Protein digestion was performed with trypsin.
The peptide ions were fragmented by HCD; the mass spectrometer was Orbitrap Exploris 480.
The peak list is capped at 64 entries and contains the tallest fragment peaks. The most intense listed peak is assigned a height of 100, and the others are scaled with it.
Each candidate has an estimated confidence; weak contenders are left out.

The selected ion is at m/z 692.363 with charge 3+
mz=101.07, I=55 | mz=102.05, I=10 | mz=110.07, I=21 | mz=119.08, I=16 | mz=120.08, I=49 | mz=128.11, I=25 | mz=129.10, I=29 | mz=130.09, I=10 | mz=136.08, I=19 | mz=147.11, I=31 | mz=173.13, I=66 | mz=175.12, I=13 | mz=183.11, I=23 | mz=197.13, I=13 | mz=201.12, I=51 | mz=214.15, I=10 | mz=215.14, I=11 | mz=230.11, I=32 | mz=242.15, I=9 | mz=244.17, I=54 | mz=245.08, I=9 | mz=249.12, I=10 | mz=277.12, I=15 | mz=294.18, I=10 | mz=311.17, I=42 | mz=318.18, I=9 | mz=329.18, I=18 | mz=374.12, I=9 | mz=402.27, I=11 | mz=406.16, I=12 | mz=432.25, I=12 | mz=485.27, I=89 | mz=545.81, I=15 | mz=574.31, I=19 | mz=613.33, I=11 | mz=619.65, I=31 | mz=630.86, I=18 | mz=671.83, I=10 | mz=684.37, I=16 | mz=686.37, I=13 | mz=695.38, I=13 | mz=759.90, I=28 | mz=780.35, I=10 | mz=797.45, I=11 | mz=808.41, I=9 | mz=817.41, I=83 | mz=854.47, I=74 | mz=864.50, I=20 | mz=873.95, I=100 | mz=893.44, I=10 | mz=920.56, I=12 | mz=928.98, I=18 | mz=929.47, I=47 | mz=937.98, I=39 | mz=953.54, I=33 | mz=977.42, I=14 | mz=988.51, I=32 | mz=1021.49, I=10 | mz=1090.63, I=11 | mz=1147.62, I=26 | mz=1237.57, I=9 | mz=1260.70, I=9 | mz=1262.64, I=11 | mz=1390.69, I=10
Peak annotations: 147.11 y1; 244.17 y2; 485.27 y5; 613.33 y6; 684.37 y7; 797.45 y8; 854.47 y9; 953.54 y10; 545.81 y11++; 1147.62 y12; 574.31 y12++; 1260.70 y13; 630.86 y13++; 695.38 y14++; 759.90 y15++; 817.41 y16++; 873.95 y17++; 937.98 y18++; 988.51 y19++; 201.12 b2; 329.18 b3; 129.10 y1-H2O; 130.09 y1-NH3; 808.41 y16-H2O++; 928.98 y18-H2O++; 929.47 y18-NH3++; 183.11 b2-H2O; 311.17 b3-H2O; 173.13 a2; 214.15 internal QL-CO; 230.11 internal TQ; 242.15 internal QL; 245.08 internal DE; 374.12 internal DEE; 101.07 imm. Q; 102.05 imm. E; 110.07 imm. H
Likeliest peptide: VTQLDEELGHVGLAQPGSPK (99%)
Molecular formula: C90H147N25O31; Bonds covered: 17 of 19; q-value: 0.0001; Neutral mass: 2074.067 Da